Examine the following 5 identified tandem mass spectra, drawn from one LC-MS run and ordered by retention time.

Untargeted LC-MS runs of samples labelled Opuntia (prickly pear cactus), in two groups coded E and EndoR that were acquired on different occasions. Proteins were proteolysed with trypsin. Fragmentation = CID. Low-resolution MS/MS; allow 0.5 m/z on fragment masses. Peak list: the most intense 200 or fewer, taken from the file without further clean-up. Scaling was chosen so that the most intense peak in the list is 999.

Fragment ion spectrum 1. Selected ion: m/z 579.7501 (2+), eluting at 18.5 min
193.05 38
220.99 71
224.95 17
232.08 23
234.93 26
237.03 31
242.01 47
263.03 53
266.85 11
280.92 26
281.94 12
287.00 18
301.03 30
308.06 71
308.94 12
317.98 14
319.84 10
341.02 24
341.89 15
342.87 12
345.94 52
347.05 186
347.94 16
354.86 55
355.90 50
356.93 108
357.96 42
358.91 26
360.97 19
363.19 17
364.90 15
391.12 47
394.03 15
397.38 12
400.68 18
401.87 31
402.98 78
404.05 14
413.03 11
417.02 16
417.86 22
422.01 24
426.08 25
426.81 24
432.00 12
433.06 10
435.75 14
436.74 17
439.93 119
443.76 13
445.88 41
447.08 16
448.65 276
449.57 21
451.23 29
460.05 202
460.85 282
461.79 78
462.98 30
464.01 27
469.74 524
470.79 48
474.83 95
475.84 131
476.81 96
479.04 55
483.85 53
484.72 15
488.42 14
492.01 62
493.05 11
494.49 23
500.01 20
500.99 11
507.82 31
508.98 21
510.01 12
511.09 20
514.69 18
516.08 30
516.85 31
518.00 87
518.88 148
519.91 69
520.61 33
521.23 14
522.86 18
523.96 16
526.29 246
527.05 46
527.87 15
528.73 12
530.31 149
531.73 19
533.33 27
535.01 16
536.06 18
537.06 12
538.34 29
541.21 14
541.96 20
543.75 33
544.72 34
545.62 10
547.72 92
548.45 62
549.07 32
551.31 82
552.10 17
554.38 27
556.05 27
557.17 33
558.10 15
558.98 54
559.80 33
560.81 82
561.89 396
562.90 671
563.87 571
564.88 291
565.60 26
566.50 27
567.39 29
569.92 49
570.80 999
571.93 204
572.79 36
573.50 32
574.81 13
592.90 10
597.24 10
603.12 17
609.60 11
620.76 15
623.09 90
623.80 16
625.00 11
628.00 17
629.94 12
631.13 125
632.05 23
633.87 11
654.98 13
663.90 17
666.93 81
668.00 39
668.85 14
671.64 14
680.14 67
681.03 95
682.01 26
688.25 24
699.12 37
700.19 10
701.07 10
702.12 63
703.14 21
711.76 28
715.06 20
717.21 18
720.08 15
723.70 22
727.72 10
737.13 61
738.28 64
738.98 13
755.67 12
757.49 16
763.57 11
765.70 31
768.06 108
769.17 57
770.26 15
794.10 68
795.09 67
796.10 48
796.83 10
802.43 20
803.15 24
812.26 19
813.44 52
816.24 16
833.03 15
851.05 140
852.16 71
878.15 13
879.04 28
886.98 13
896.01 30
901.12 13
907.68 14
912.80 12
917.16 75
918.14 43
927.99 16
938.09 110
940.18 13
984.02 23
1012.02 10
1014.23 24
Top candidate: YSGGGGGYGGGNR, probability 85% or YGSGGGGYGGGNR, probability 10%
The order of two neighbouring residues is in doubt.
Order not fixed by the main ion series: Y1-G3, G11-R13
Peak assignments for the leading candidate: [(570.80, "parent-H2O++"), (460.05, "y5"), (347.05, "b4-H2O"), (623.09, "y6"), (308.06, "b3"), (738.28, "b9-H2O"), (813.44, "b10")]

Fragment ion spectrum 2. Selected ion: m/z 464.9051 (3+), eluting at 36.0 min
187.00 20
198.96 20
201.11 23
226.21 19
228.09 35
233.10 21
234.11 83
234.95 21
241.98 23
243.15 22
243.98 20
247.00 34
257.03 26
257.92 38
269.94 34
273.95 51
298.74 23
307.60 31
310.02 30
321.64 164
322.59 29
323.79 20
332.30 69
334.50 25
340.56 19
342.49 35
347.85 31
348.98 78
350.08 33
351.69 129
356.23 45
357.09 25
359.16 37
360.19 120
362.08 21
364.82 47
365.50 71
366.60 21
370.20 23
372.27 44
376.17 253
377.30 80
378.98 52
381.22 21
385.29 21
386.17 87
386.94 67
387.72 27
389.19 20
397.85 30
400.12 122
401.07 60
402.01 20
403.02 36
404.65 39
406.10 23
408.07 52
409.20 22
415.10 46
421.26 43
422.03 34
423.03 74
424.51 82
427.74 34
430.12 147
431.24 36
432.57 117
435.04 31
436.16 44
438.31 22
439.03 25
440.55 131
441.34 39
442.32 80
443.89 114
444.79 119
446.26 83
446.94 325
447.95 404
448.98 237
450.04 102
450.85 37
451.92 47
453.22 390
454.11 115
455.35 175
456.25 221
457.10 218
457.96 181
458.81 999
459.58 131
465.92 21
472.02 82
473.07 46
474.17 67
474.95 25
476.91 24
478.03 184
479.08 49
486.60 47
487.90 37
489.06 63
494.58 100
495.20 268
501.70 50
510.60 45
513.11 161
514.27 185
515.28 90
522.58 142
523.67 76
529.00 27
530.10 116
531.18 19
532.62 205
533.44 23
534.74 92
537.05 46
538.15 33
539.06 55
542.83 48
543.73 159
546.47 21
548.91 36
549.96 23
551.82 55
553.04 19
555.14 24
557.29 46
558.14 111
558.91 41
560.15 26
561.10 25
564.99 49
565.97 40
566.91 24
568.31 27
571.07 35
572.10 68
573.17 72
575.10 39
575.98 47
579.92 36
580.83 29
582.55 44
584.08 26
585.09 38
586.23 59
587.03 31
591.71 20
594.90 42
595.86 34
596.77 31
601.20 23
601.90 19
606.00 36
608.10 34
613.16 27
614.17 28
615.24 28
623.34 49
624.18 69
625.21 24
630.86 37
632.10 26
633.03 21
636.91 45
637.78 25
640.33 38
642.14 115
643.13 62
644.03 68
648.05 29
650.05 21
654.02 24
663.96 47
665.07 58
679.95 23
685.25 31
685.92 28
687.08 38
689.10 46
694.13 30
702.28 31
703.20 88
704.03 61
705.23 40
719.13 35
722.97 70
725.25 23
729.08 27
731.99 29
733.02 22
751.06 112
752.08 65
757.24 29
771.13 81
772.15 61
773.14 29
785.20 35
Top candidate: KLSAIESWEN(deam)SK, probability 95%
Order not fixed by the main ion series: K1-S3, S7-W8, S11-K12
Peak assignments: [(495.20, "b5-H2O"), (376.17, "y6++"), (532.62, "y9++"), (478.03, "y4"), (321.64, "b6++"), (513.11, "b5"), (522.58, "b9++"), (440.55, "y7++"), (400.12, "b4"), (642.14, "b6"), (751.06, "y6"), (234.11, "y2"), (752.08, "y6 M+1"), (643.13, "b6 M+1"), (479.08, "y4 M+1")]

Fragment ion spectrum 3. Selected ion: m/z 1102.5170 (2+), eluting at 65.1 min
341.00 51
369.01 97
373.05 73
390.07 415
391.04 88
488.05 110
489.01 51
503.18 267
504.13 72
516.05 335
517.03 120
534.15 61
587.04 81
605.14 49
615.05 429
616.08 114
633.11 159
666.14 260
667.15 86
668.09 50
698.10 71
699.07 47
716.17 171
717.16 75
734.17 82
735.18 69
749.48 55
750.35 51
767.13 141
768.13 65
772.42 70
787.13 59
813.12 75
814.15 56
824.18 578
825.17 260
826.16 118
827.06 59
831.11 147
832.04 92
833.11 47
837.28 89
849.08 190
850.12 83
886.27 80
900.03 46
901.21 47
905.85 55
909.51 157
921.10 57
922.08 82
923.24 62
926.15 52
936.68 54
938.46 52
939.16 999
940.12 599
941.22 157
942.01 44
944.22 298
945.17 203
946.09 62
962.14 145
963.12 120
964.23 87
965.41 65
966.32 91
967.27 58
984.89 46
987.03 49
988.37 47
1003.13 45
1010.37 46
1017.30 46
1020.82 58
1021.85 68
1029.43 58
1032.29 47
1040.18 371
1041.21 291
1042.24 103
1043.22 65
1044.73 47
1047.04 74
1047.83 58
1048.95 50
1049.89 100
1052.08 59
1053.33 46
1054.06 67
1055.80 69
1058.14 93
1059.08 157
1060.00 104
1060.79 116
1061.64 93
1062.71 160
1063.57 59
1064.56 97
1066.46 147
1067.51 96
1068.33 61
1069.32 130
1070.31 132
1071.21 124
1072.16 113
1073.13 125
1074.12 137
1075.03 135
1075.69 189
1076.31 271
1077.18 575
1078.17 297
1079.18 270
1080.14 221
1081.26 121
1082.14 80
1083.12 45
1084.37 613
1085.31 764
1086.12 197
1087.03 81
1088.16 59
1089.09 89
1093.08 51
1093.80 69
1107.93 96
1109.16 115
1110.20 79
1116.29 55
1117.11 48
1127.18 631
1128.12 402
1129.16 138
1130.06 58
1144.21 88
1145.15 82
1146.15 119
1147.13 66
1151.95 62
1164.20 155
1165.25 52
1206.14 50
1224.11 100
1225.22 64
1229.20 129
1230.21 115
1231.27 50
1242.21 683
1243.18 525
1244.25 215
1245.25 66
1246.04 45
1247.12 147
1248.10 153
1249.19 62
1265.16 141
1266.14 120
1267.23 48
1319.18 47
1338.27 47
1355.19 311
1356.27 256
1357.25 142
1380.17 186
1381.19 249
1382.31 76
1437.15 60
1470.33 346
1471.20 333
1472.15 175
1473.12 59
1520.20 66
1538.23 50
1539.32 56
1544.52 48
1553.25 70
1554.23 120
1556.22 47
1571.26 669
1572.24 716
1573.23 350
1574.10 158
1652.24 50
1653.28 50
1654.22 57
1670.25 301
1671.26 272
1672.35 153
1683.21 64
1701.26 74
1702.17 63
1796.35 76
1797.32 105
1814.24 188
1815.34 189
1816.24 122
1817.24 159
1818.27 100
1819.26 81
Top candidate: EGSLFVTDLDSTN(deam)GTYINEK, probability 98%
Order not fixed by the main ion series: E1-V6, Y16-I17, N18-K20
Peak assignments: [(939.16, "y8"), (1572.24, "y14 M+1"), (1242.21, "y11"), (1571.26, "y14"), (1127.18, "y10"), (940.12, "y8 M+1"), (824.18, "y7"), (1077.18, "b10"), (1243.18, "y11 M+1"), (615.05, "b6-H2O"), (390.07, "y3"), (1128.12, "y10 M+1"), (1040.18, "y9"), (1470.33, "y13"), (1471.20, "y13 M+1"), (1355.19, "y12"), (944.22, "b9-H2O"), (1078.17, "b10 M+1"), (1041.21, "y9 M+1"), (666.14, "y5"), (825.17, "y7 M+1"), (1356.27, "y12 M+1"), (945.17, "b9-H2O M+1"), (849.08, "b8"), (633.11, "b6"), (1164.20, "b11"), (831.11, "b8-H2O"), (962.14, "b9"), (767.13, "y6"), (1146.15, "b11-H2O"), (616.08, "b6-H2O M+1"), (832.04, "b8-H2O M+1"), (391.04, "y3 M+1"), (667.15, "y5 M+1"), (850.12, "b8 M+1"), (734.17, "b7"), (922.08, "y8-NH3"), (1147.13, "b11-H2O M+1"), (768.13, "y6 M+1"), (923.24, "y8-NH3 M+1"), (921.10, "y8-H2O"), (1165.25, "b11 M+1"), (1338.27, "y12-NH3")]

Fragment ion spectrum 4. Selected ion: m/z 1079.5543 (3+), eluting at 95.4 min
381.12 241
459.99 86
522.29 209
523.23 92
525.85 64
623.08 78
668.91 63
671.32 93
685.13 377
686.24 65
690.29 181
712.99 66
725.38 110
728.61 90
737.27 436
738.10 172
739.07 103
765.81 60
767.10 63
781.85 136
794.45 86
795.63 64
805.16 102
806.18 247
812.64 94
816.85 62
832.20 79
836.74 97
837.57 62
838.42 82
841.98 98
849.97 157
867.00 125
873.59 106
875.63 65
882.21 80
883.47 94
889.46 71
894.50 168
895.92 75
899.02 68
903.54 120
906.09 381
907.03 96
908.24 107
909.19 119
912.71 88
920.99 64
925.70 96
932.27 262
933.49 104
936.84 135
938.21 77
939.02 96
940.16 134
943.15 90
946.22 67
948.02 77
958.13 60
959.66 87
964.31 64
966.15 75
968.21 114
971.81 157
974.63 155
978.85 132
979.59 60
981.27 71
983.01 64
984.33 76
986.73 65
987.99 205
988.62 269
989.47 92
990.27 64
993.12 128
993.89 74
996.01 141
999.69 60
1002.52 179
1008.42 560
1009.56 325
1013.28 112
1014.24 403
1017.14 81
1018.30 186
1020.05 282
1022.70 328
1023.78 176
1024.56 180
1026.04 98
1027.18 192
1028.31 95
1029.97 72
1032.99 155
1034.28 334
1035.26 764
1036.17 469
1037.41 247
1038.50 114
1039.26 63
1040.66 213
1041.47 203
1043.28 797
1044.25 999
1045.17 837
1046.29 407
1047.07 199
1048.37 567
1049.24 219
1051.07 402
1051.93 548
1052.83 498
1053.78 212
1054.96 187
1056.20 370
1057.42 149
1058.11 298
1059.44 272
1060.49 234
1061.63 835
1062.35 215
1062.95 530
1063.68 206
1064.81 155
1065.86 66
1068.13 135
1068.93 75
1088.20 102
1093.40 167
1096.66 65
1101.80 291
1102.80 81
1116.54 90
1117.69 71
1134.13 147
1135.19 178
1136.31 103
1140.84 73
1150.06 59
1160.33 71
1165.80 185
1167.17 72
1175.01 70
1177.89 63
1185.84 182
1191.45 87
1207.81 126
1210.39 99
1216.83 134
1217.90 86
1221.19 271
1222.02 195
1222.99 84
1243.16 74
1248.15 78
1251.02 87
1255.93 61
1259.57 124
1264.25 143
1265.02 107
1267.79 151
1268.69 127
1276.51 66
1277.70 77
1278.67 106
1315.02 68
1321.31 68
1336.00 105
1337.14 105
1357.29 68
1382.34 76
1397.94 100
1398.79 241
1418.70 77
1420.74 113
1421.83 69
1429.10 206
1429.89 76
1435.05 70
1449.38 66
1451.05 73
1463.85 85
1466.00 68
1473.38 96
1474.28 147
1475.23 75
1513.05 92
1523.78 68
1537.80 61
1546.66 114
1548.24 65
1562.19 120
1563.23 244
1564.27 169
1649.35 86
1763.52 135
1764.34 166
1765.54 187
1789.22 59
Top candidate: FNYGQAGEALGLDLLSNPELVETDPVISFK, probability 90%
Order not fixed by the main ion series: F1-A6, G7-E8, G11-L12, D13-L14, S16-N17, P18-L20, P25-I27, S28-K30
Peak assignments: [(1035.26, "y9"), (1008.42, "y18++"), (1051.93, "b20++"), (1036.17, "y9 M+1"), (737.27, "y13++"), (1051.07, "b10"), (906.09, "y8"), (1034.28, "b10-NH3"), (1221.19, "b12"), (381.12, "y3"), (1222.02, "b12 M+1"), (1165.80, "b22++"), (690.29, "y6"), (894.50, "y16++"), (1093.40, "y20++"), (1764.34, "b17 M+1"), (781.85, "b15++"), (1763.52, "b17"), (867.00, "b8"), (1278.67, "y24++"), (805.16, "y7"), (1473.38, "y13"), (907.03, "y8 M+1"), (882.21, "b17++"), (938.21, "b9"), (1449.38, "b14"), (1150.06, "y21++")]

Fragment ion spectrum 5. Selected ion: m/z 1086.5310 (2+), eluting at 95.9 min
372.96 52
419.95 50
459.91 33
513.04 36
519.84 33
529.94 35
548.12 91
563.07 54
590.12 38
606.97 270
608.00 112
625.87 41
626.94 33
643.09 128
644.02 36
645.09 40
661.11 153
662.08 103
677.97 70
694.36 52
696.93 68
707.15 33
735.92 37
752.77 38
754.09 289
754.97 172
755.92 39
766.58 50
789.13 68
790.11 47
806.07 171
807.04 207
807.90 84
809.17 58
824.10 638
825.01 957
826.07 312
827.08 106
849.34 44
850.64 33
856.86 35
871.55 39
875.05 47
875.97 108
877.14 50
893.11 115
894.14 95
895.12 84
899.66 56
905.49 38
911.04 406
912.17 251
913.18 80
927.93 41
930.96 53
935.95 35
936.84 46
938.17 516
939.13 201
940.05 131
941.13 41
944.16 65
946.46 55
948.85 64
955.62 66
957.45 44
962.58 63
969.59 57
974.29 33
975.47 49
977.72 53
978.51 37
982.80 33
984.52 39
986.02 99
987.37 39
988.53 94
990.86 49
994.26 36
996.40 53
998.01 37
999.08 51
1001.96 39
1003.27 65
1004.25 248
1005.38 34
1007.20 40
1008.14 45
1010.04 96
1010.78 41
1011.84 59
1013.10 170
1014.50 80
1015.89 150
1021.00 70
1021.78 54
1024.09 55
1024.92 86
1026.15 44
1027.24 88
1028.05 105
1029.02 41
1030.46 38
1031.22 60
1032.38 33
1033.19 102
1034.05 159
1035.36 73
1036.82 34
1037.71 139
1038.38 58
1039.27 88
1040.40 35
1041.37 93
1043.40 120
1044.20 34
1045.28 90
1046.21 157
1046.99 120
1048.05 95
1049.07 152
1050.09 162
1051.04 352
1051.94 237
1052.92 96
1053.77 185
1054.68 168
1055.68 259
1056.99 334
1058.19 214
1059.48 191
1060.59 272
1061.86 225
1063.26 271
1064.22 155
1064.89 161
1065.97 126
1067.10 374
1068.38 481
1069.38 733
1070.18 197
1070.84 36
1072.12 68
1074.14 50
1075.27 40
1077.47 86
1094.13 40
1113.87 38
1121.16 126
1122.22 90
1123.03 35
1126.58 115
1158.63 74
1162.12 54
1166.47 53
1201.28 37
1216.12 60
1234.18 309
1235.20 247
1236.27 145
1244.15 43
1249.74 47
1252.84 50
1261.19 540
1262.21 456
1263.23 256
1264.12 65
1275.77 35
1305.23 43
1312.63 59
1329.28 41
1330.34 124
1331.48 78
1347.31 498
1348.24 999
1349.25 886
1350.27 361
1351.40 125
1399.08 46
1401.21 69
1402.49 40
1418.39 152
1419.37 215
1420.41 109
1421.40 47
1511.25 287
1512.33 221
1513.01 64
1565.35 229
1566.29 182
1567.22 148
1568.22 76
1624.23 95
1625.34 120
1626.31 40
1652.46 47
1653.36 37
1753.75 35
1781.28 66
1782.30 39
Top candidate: SFGQQIYSPLLLAFSEQDE, probability 99%
Order not fixed by the main ion series: S1-Q4, E16-E19
Peak assignments: [(1348.24, "y12"), (825.01, "y7"), (1349.25, "y12 M+1"), (824.10, "b7"), (1261.19, "y11"), (938.17, "y8"), (1347.31, "b12"), (1262.21, "y11 M+1"), (911.04, "b8"), (1051.04, "y9"), (826.07, "y7 M+1"), (1234.18, "b11"), (754.09, "y6"), (1511.25, "y13"), (606.97, "y5"), (912.17, "b8 M+1"), (1235.20, "b11 M+1"), (1051.94, "y9 M+1"), (1565.35, "b14"), (1512.33, "y13 M+1"), (807.04, "b7-NH3 or y7-H2O"), (939.13, "y8 M+1"), (1566.29, "b14 M+1"), (754.97, "y6 M+1"), (806.07, "b7-H2O"), (661.11, "b6"), (1418.39, "b13"), (643.09, "b6-H2O"), (1121.16, "b10"), (1330.34, "b12-NH3 or y12-H2O"), (893.11, "b8-H2O"), (608.00, "y5 M+1"), (548.12, "b5"), (1122.22, "b10 M+1"), (1077.47, "parent-H2O++"), (419.95, "b4"), (1652.46, "b15"), (1008.14, "b9"), (1329.28, "b12-H2O"), (735.92, "y6-H2O"), (1653.36, "b15 M+1"), (529.94, "b5-H2O")]